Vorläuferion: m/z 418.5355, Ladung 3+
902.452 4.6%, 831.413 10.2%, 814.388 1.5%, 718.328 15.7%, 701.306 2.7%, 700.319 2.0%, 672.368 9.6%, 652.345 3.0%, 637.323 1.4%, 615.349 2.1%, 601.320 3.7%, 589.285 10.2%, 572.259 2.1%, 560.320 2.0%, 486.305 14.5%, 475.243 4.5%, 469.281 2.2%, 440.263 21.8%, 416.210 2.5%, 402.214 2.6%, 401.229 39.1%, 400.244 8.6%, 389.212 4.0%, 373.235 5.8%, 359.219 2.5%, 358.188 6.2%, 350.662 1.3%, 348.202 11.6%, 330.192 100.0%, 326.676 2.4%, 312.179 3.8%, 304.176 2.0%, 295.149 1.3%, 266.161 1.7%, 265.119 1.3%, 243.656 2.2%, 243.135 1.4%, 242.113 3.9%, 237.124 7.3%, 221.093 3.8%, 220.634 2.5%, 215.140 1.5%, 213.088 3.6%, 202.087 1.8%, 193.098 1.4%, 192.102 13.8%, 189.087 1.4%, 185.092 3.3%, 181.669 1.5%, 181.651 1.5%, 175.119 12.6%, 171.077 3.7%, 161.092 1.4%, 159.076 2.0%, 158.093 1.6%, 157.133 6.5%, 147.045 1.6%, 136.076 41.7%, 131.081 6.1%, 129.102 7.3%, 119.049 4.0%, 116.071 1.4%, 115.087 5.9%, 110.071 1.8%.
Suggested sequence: YTSALENYHR - 99%
PTMs: none | Elemental formula: C55H80N16O18 | Precursor error: +0.8 ppm | Neutral mass: 1252.585 Da
Explained peaks: 110.07: immonium H; 136.08: immonium Y; 158.09: y_1-17; 175.12: y_1; 237.12: a_2; 265.12: b_2; 295.15: y_4^2; 312.18: y_2; 350.66: y_5-18^2; 416.21: y_6^2; 475.24: y_3; 572.26: y_4-17; 589.29: y_4; 700.32: y_5-18; 701.31: y_5-17; 718.33: y_5; 814.39: y_6-17; 831.41: y_6; 902.45: y_7

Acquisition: Taxonomy: Mycobacterium tuberculosis H37Rv. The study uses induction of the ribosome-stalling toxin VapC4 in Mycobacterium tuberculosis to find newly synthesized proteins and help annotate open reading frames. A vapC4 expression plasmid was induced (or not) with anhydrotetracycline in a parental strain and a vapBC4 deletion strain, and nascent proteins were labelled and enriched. Protein cleavage by trypsin. MS/MS acquired on Orbitrap Eclipse.